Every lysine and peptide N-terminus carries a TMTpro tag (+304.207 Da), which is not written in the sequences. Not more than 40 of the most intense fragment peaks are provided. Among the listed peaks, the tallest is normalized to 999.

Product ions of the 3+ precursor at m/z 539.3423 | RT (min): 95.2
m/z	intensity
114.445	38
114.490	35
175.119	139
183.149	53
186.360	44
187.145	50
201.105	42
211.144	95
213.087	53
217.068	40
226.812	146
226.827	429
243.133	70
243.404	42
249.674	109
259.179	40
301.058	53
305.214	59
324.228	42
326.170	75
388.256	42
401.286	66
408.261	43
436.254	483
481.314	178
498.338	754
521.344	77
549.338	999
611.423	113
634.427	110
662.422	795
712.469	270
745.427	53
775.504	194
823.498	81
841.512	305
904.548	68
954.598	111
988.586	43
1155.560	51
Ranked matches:
1) MLIIETLPLLR (prob. 99%)
Monoisotopic mass: 1615.0067 Da
Mass error: -1.0 ppm
Intensity explained: 80%
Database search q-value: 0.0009
Observed mass: 1615.005 Da
Residues the ladder does not order: none
Matched peaks: y1 at 175.119 | int(LP-CO) at 183.149 | int(LP) at 211.144 | int(IE) at 243.133 | y4(2+) at 249.674 | intact tag at 305.214 | int(LPL) at 324.228 | y3 at 401.286 | a1 at 408.261 | b1 at 436.254 | y4-NH3 at 481.314 | y4 at 498.338 | a2 at 521.344 | b2 at 549.338 | y5 at 611.423 | a3 at 634.427 | b3 at 662.422 | y6 at 712.469 | b4 at 775.504 | y7-H2O at 823.498 | y7 at 841.512 | b5 at 904.548 | y8 at 954.598

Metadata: Digestion of the proteins employed trypsin. Instrument for these spectra: Orbitrap Fusion Lumos.